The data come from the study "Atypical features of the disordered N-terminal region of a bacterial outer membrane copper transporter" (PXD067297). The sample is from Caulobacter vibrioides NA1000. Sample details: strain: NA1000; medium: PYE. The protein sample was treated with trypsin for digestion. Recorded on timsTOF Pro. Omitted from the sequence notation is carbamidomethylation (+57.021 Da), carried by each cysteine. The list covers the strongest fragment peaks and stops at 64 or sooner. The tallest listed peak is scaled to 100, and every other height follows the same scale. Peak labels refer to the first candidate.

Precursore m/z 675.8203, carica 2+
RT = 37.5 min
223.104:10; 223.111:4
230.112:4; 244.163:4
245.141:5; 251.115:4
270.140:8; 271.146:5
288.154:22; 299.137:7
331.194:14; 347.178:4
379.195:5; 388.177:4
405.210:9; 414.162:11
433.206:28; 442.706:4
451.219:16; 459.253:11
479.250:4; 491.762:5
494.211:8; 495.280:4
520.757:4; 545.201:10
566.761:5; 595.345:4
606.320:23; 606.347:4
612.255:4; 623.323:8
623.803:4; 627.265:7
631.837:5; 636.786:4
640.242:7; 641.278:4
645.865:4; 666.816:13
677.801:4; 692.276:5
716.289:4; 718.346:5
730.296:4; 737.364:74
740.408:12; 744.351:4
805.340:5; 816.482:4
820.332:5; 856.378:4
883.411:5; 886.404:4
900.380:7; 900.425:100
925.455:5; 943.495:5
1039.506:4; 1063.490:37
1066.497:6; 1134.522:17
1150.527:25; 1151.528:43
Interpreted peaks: 244.163 is y2+ +PK, 331.194 is y3+ +S, 459.253 is y4+ +Q, 606.320 is y5+ +F, 737.364 is y6+ +M, 900.425 is y7+ +Y, 1063.490 is y8+ +Y, 1150.527 is y9+ +S, 288.154 is b3+ +SLS, 451.219 is b4+ +Y, 883.411 is y7-NH3+, 566.761 is y9-H2O++, 623.803 is y10-NH3++, 270.140 is b3-H2O+, 433.206 is b4-H2O+, 666.816 is parent-H2O++, 414.162 is internal SYY, 545.201 is internal SYYM
Interpretation: SLSYYMFQSPK (very strong)
Mods: none | Elemental formula: C63H91N13O18S | Precursor mass error: -4.8 ppm | Cleavage: one end was not made by the enzyme | Order not fixed by the main ion series: S1-L2, P10-K11